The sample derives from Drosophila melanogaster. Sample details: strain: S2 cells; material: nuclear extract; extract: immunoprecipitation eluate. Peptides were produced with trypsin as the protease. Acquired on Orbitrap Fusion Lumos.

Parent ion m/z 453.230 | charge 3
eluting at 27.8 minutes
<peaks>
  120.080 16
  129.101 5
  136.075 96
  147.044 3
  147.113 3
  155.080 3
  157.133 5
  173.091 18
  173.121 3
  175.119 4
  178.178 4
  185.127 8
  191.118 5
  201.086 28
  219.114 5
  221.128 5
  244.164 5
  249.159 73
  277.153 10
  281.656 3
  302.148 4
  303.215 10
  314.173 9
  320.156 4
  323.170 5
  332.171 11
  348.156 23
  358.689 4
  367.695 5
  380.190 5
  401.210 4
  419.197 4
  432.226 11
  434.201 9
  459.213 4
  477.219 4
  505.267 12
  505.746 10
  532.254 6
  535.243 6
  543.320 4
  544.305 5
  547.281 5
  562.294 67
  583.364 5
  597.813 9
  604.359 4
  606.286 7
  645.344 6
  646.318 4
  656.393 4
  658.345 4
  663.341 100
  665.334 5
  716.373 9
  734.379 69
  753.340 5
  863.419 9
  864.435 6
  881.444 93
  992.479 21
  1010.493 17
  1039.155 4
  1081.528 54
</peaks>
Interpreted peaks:
imm. F 120.080
y1-H2O+ 129.101
imm. Y 136.075
y1+ 147.113
int(AT-H2O) 155.080
int(LA-CO) 157.133
int(AT) 173.091
int(LA) 185.127
int(FA-CO) 191.118
int(AE) 201.086
int(FA) 219.114
a2+ 249.159
b2+ 277.153
y5++ 281.656
y2+ 303.215
int(LAE) 314.173
y6-H2O++ 323.170
y6++ 332.171
int(AEF) 348.156
y7-H2O++ 358.689
y7++ 367.695
y3-NH3+ 401.210
y8-H2O++ 432.226
y4+ 505.267
y9++ 505.746
y10-H2O++ 532.254
y5+ 562.294
y11++ 597.813
b11++ 606.286
y6-NH3+ 646.318
y6+ 663.341
y7-H2O+ 716.373
y7+ 734.379
y8-NH3+ 864.435
y8+ 881.444
y9-H2O+ 992.479
y9+ 1010.493
y10+ 1081.528
Sequence: YLAEFATGSDRK 0.99
PTMs: none
Molecular formula: C60H92N16O20
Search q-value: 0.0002
Measured neutral mass: 1356.668 Da
Residues whose order the peaks leave open: S9-D10